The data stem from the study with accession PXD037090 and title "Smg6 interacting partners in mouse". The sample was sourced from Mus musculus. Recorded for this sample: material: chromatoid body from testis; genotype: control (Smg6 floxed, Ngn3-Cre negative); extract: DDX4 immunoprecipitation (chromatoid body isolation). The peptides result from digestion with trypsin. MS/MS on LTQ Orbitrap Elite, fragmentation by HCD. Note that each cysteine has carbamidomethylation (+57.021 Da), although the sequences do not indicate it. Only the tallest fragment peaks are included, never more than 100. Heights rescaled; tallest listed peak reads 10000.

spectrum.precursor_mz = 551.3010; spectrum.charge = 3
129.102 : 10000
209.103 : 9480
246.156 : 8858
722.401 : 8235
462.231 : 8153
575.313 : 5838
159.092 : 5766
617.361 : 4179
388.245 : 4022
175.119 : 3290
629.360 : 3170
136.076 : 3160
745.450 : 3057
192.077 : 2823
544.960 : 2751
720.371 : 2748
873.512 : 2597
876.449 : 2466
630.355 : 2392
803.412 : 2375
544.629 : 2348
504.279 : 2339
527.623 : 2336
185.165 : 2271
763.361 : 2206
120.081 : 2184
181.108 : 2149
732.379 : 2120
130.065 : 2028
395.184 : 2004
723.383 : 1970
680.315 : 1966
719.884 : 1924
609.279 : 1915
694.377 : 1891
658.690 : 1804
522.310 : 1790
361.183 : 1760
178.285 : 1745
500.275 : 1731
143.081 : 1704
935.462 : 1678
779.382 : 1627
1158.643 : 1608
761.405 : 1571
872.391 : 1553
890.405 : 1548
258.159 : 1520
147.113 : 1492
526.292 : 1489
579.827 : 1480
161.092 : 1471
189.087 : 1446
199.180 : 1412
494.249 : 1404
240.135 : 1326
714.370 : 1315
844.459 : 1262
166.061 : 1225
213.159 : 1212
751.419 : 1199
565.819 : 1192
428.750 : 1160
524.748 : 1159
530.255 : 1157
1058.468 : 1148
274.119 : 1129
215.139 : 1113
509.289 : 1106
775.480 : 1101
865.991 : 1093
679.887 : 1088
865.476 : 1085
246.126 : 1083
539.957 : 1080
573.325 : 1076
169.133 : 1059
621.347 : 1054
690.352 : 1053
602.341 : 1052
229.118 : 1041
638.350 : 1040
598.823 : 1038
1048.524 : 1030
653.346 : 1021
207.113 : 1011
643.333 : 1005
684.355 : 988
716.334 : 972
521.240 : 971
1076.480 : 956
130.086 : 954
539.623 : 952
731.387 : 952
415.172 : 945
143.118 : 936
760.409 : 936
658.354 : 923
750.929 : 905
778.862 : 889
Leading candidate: AHWVDAVQKLDTLR
Confidence: very strong, 99%
Runners-up: none
Elemental formula: C74H118N22O21 | Calculated monoisotopic mass: 1650.8842 Da | Mass error: -1.8 ppm | Intensity explained: 31% | Backbone bonds with an ion: 11 of 13 | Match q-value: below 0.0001 | From protein: B box and SPRY domain-containing protein (Bspry, Q80YW5) | Measured neutral mass: 1650.881 Da
Peak annotations: 175.119: y1, 504.279: y4, 617.361: y5, 745.450: y6, 873.512: y7, 522.310: y9^2, 1158.643: y10, 579.827: y10^2, 629.360: y11^2, 722.401: y12^2, 527.623: y13^3, 209.103: b2, 395.184: b3, 494.249: b4, 609.279: b5, 680.315: b6, 779.382: b7, 428.750: y7-NH3^2, 189.087: b3-H2O^2, 890.405: b8-NH3, 181.108: a2, 159.092: W immonium